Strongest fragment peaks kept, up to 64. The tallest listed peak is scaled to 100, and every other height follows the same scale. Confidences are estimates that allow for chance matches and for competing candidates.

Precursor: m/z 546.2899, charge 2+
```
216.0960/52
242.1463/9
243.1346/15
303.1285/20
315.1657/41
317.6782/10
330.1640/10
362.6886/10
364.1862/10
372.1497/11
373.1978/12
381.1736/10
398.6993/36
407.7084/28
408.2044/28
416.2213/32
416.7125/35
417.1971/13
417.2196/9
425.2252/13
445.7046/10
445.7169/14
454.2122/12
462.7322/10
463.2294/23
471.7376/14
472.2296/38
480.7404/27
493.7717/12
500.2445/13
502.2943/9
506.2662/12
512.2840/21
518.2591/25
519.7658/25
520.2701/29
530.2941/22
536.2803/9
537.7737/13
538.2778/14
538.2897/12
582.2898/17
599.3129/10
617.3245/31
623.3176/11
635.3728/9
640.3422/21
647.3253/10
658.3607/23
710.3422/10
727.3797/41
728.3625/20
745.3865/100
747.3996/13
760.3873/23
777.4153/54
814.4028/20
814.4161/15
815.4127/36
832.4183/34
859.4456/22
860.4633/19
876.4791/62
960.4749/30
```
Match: SQVKSQSSQL (prob. 99%)
Modified residues: none
Calculated mass: 1090.5619 Da
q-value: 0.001
Measured neutral mass: 1090.565 Da
Order not shown by the fragments: S1-Q2, K4-S5
Matched peaks: y7 (777.4153), y8 (876.4791), b2 (216.0960), b3 (315.1657), b5 (530.2941), b6 (658.3607), b7 (745.3865), b7(2+) (373.1978), b8 (832.4183), b8(2+) (416.7125), b9 (960.4749), b9(2+) (480.7404), y2-NH3 (243.1346), y3-NH3 (330.1640), y4-H2O (416.2213), y4-NH3 (417.1971), y7-NH3 (760.3873), y8-NH3 (859.4456), y9-H2O(2+) (493.7717), b5-H2O (512.2840), b6-H2O (640.3422), b7-H2O (727.3797), b7-NH3 (728.3625), b7-H2O(2+) (364.1862), b8-H2O (814.4028), b8-H2O(2+) (407.7084), b8-NH3(2+) (408.2044), b9-H2O(2+) (471.7376), b9-NH3(2+) (472.2296), precursor-NH3(2+) (537.7737), SQS internal (303.1285), precursor-NH3(2+) M+1 (538.2778)

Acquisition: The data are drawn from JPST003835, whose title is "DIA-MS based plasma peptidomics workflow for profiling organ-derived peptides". The sample is from Mus musculus. Endogenous peptide extraction from mouse plasma (6 µL equivalent) and organs (400 µg equivalent); timsTOF HT LC-MS with DDA and DIA acquisition; some liver DDA runs compare precursor charge ranges 1-5 and 2-5. Sample details: material: muscle; extract: endogenous peptide extract. Digestion protocol: none (no protease). Instrument: timsTOF HT.